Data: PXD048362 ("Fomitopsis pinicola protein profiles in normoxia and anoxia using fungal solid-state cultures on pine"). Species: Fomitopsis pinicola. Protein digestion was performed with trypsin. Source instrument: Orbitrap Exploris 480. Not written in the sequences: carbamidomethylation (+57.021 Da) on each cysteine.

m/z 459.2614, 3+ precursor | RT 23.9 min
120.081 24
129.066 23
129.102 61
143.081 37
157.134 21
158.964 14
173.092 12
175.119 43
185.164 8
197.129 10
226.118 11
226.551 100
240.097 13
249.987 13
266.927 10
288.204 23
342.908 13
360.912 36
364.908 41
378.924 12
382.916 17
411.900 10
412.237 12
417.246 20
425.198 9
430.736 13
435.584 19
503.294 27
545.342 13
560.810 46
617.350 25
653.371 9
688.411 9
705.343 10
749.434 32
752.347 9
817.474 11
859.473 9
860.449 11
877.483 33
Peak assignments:
ion	m/z
immonium F	120.081
b2	143.081
y1	175.119
y10^3+	411.900
y10^3+ isotope	412.237
y3	417.246
y7-17^2+	430.736
y11^3+	435.584
y8^2+	503.294
y4	545.342
y9^2+	560.810
y10^2+	617.350
y6	749.434
y7-18	859.473
y7-17	860.449
y7	877.483
Best candidate: AALDKQGFKIER - 99%
Elemental formula: C61H102N18O18
Monoisotopic mass: 1374.7619 Da
Precursor error: +0.3 ppm
Share of listed intensity explained: 43%
Bonds covered: 9 of 11
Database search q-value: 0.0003
From protein: Dihydroxyacetone kinase (FOMPIDRAFT_1023465, S8FHL0)
Position in protein: 294-305